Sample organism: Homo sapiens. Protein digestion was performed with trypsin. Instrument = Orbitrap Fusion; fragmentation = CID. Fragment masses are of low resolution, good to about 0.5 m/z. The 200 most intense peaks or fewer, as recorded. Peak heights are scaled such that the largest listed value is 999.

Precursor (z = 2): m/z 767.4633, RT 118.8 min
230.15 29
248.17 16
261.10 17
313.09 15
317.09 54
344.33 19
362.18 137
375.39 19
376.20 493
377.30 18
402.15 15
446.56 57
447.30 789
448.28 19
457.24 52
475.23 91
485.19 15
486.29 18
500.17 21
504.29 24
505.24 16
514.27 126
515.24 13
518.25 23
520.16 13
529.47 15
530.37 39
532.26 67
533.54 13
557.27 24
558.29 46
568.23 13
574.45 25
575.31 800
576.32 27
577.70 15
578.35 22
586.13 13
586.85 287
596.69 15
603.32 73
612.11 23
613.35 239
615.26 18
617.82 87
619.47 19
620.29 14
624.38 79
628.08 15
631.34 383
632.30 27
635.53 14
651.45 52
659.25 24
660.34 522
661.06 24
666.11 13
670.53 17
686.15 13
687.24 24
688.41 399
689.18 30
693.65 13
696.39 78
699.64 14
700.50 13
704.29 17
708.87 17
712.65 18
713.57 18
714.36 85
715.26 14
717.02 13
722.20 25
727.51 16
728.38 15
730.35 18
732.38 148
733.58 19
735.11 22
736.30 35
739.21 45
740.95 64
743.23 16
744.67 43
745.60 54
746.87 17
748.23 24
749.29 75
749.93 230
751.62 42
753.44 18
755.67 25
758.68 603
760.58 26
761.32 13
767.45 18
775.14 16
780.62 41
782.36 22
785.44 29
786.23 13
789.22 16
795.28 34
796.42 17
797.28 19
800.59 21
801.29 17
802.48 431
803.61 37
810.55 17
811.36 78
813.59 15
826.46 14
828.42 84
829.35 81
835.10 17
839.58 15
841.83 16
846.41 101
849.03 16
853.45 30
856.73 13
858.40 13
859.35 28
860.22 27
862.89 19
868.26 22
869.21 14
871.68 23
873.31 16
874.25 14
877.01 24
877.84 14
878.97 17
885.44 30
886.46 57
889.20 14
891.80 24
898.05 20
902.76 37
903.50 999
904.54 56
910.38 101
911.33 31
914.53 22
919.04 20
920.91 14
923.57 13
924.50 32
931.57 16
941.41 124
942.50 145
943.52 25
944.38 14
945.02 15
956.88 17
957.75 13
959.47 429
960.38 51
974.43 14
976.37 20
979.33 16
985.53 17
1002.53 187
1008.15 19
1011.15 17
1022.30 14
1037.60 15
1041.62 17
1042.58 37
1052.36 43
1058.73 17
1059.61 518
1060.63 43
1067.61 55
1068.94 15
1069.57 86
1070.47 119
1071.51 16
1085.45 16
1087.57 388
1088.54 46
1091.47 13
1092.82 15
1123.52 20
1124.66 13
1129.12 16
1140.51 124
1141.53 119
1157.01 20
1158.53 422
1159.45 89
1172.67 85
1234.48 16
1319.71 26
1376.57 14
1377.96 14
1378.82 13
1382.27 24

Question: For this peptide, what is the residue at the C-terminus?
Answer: Lysine (K).

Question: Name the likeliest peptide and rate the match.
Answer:
* TLFLGVTNLQAK[TMT6plex], 0.99

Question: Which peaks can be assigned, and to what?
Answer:
362.18	b3
376.20	y1
377.30	y1 13C
447.30	y2
448.28	y2 13C
457.24	b4-18
475.23	b4
504.29	a5
514.27	b5-18
515.24	b5-18 13C
532.26	b5
557.27	y3-18
558.29	y3-17
575.31	y3
576.32	y3 13C
586.85	y9(2+)
603.32	a6
613.35	b6-18
631.34	b6
632.30	b6 13C
660.34	y10(2+)
688.41	y4
714.36	b7-18
715.26	b7-18 13C
732.38	b7
733.58	b7 13C
758.68	precursor-18(2+)
785.44	y5-17
802.48	y5
803.61	y5 13C
828.42	b8-18
846.41	b8
885.44	y6-18
886.46	y6-17
903.50	y6
904.54	y6 13C
941.41	b9-18
942.50	b9-17
943.52	b9-17 13C
959.47	b9
960.38	b9 13C
1002.53	y7
1042.58	y8-17
1059.61	y8
1060.63	y8 13C
1069.57	b10-18
1070.47	b10-17
1071.51	b10-17 13C
1087.57	b10
1088.54	b10 13C
1140.51	b11-18
1158.53	b11
1159.45	b11 13C
1172.67	y9
1319.71	y10

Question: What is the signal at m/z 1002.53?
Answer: The annotation at m/z 1002.53 is y7, which stands for the last 7 residues (VTNLQAK), charge 1+.

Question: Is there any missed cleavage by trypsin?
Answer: Zero.

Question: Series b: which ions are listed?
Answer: b3, b4, b5, b6, b7, b8, b9, b10 and b11.